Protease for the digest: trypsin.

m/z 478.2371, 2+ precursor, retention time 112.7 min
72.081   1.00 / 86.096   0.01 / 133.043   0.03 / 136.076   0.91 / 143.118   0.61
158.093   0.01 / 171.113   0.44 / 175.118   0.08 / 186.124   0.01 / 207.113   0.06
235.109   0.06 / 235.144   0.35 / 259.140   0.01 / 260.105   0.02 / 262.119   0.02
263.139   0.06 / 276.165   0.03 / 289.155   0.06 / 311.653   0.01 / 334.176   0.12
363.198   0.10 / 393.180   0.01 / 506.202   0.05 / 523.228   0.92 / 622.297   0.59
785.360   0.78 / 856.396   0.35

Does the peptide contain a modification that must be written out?
Yes, namely carbamidomethylation on C5.

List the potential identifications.
VAYVC(+57.02)STR
Confidence: 99%

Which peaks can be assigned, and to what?
72.081: immonium V; 133.043: immonium C(cam); 136.076: immonium Y; 143.118: a2; 158.093: y1-NH3; 171.113: b2; 175.118: y1; 207.113: int(AY-CO); 235.109: int(AY); 235.144: int(YV-CO); 259.140: y2-NH3; 260.105: int(VC(+57.02)); 262.119: y4^2+; 263.139: int(YV); 276.165: y2; 311.653: y5^2+; 334.176: b3; 363.198: y3; 393.180: y6^2+; 506.202: y4-NH3; 523.228: y4; 622.297: y5; 785.360: y6; 856.396: y7

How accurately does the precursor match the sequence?
Theoretical m/z 478.2369; mass error +0.4 ppm.

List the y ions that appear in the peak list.
y1, y2, y3, y4, y5, y6 and y7.